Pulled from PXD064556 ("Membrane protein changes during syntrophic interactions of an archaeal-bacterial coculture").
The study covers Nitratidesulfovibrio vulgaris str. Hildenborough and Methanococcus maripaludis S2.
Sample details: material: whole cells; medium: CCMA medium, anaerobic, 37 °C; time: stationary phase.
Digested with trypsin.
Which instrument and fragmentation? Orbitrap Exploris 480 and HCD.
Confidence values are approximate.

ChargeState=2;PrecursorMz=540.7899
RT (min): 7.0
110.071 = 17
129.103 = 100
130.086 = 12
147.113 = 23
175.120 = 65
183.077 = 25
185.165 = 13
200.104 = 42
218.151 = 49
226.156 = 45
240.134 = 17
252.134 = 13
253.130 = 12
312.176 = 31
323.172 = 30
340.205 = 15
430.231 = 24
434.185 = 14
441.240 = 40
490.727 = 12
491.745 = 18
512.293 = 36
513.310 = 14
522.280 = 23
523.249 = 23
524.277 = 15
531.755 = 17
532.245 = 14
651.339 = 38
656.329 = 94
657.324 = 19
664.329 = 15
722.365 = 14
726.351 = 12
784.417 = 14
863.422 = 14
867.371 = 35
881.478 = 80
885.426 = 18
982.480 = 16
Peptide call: AQPKPEPDAK
Match confidence: 0.99
Molecular formula: C47H77N13O16
Intensity explained: 51%
Species: Nitratidesulfovibrio vulgaris
Order taken from the database: A1-Q2, P5-E6, P7-D8
Annotation: 129.103 (y1-H2O), 130.086 (y1-NH3), 147.113 (y1), 183.077 (b2-NH3), 200.104 (b2), 218.151 (y2), 226.156 (PK internal), 430.231 (y4), 441.240 (y8^2+), 656.329 (y6), 664.329 (PKPEPD internal), 784.417 (y7), 863.422 (b8), 881.478 (y8)